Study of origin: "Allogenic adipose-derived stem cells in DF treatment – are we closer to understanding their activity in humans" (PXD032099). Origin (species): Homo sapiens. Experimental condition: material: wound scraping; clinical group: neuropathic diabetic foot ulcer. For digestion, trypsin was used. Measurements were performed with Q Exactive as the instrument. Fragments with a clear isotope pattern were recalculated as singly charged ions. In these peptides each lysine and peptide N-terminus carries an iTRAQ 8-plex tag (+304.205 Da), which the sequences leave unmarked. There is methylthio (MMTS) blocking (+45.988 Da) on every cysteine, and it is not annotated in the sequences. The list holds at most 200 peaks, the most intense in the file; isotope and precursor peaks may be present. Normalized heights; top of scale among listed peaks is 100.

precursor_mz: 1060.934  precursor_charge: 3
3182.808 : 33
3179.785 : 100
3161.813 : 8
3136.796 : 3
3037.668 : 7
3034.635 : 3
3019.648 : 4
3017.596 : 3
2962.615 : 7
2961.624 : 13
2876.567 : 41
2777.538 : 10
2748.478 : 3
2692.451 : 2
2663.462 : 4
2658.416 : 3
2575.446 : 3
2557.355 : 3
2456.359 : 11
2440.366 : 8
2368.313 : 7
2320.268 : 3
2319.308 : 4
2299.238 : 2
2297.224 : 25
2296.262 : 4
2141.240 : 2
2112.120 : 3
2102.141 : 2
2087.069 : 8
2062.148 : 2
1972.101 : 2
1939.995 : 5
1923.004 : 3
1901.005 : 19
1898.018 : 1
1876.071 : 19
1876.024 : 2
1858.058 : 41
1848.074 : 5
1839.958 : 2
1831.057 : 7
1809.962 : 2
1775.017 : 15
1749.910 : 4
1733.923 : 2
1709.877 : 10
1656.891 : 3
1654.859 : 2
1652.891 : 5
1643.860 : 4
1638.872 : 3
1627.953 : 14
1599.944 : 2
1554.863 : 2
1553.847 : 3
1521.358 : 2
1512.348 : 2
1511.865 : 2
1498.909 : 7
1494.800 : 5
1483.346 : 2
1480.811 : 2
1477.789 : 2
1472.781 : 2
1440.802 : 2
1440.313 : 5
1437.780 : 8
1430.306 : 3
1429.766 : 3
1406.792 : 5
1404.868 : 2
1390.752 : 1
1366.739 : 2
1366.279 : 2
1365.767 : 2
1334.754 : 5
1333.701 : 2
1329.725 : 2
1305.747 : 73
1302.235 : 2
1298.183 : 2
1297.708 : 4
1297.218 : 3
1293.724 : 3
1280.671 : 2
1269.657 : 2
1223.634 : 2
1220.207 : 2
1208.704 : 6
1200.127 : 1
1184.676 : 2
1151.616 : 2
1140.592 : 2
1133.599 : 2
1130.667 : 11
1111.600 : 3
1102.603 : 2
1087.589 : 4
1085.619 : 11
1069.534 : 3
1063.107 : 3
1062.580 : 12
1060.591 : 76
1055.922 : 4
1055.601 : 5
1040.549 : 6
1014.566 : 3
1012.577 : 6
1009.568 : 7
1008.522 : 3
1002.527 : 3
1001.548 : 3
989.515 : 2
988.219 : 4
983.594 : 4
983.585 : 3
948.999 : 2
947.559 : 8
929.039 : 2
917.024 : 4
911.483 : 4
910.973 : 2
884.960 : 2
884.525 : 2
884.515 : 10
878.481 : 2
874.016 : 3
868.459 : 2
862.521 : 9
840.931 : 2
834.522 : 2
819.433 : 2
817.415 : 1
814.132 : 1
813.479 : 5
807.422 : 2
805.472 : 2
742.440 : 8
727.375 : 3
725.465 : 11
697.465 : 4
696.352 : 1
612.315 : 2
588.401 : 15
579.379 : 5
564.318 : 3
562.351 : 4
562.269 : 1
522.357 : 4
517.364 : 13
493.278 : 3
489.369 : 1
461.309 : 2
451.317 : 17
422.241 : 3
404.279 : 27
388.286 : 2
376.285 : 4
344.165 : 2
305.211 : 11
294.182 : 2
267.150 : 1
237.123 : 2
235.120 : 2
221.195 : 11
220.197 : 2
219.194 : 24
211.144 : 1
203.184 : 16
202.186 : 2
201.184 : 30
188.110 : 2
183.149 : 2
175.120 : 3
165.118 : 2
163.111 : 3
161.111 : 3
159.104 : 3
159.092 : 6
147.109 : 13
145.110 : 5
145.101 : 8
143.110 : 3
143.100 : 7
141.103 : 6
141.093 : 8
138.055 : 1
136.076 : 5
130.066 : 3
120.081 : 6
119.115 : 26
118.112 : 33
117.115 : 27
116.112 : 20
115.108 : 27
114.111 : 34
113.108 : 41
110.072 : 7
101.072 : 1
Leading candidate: VLAHHFGKEFTPPVQAAYQK (prob. 0.99)
Formula: C128[13C]21H230N37[15N]3O36
Intensity explained: 42%
Protein's organism: Homo sapiens
Specificity: one end was not made by the enzyme
Order not shown by the fragments: F6-K8, P13-V14
Matched peaks: 451.317 [y1 +K], 579.379 [y2 +Q], 742.440 [y3 +Y], 813.479 [y4 +A], 884.515 [y5 +A], 1012.577 [y6 +Q], 1208.704 [y8 +PV], 1305.747 [y9 +P], 1406.792 [y10 +T], 1553.847 [y11 +F], 2319.308 [y15], 2456.359 [y16 +H], 1297.218 [y17²⁺ +H], 2777.538 [y19 +LA], 404.279 [b1 +V], 517.364 [b2 +L], 588.401 [b3 +A], 725.465 [b4 +H], 862.521 [b5 +H], 1498.909 [b8 +FGK], 1627.953 [b9 +E], 1775.017 [b10 +F], 1876.071 [b11 +T], 2368.313 [b16], 1184.676 [b16²⁺], 1220.207 [b17²⁺ +A], 1365.767 [b19²⁺ +YQ], 562.351 [y2-NH3], 805.472 [b9-H2O²⁺], 1858.058 [b11-H2O], 376.285 [a1], 489.369 [a2], 697.465 [a4], 834.522 [a5], 1848.074 [a11], 294.182 [int(PPV)], 422.241 [int(PPVQ)], 493.278 [int(PPVQA)], 564.318 [int(PPVQAA)], 101.072 [immonium Q], 110.072 [immonium H], 136.076 [immonium Y], 305.211 [tag ion], 113.108 [tag reporter], 114.111 [tag reporter], 115.108 [tag reporter], 116.112 [tag reporter], 117.115 [tag reporter], 118.112 [tag reporter], 119.115 [tag reporter], 1366.279 [b19²⁺+i], 1554.863 [y11+i]